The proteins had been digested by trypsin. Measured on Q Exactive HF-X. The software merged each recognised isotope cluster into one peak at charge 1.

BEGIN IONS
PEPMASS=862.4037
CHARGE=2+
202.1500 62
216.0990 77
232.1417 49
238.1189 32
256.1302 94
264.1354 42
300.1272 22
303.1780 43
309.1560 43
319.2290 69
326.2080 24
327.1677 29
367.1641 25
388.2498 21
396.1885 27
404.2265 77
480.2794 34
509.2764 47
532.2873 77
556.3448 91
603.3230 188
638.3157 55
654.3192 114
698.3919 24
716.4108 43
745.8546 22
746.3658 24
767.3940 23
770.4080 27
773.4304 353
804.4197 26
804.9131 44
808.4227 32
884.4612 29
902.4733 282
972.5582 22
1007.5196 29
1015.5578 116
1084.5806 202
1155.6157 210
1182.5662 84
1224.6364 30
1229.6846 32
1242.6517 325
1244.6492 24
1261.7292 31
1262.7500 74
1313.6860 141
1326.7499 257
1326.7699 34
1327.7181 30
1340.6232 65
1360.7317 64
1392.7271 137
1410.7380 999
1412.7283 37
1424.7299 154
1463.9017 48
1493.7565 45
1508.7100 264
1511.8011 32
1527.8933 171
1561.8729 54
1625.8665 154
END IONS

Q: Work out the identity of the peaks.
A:
y2 +GR	232.1417
y3 +A	303.1780
y4 +T	404.2265
y5 +Q	532.2873
y6 +A	603.3230
y7 +L	716.4108
y8 +G	773.4304
y9 +E	902.4733
y10 +L	1015.5578
y11 +S(+79.97)	1182.5662
y13 +SA	1340.6232
y15 +PA	1508.7100
b2 +NT	216.0990
y7-H2O	698.3919
y9-H2O	884.4612
y11-H3PO4	1084.5806
y12-H3PO4	1155.6157
y13-H3PO4	1242.6517
y14-H3PO4	1313.6860
y15-H3PO4	1410.7380
y15-H2O 2+	745.8546
y16-H3PO4	1511.8011
b4-NH3	367.1641
int. PAS-H2O	238.1189
int. PAS	256.1302
int. PASA	327.1677

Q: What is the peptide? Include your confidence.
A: NTPASAS(+79.97)LEGLAQTAGR
Confidence: 99%

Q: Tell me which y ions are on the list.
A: y2, y3, y4, y5, y6, y7, y8, y9, y10, y11, y13 and y15.

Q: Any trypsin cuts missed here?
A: There are none.

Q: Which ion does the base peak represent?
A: That peak, m/z 1410.7380, is y15-H3PO4: the last 15 residues (PASASLEGLAQTAGR), charge 1+ after loss of phosphoric acid.

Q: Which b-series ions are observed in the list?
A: b2.